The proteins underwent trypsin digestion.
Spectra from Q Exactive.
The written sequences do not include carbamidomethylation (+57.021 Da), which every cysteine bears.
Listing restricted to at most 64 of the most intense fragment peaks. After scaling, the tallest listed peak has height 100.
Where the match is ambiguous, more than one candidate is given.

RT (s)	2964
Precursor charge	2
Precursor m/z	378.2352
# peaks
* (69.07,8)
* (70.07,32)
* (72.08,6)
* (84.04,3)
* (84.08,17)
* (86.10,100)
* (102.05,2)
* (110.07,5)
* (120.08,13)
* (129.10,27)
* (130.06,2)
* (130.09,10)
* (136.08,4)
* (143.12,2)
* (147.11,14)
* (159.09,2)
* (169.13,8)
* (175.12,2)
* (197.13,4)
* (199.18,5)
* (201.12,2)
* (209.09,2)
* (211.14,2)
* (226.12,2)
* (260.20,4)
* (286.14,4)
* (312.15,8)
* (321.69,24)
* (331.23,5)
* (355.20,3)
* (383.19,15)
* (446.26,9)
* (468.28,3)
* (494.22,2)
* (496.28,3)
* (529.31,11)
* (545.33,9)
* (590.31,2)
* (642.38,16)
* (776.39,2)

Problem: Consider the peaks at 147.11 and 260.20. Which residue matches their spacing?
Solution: The step is 113.09; leucine or isoleucine (L/I) has residue mass 113.08 and matches it.

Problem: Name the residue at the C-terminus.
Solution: It is lysine (K).

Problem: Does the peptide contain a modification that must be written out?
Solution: None.

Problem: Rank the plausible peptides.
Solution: IPVDALK
Confidence: very high

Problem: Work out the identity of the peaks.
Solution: 147.11 [y1], 260.20 [y2], 331.23 [y3], 446.26 [y4], 545.33 [y5], 642.38 [y6], 321.69 [y6²⁺], 211.14 [b2], 496.28 [b5], 129.10 [y1-H2O], 130.09 [y1-NH3], 468.28 [a5], 169.13 [int PV-CO], 197.13 [int PV], 286.14 [int VDA], 312.15 [int PVD], 383.19 [int PVDA], 70.07 [P immonium], 72.08 [V immonium], 84.08 [K-NH3 immonium], 86.10 [L/I immonium]

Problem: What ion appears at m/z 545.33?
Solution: Peak at m/z 545.33, assigned y5: the last 5 residues (VDALK), charge 1+.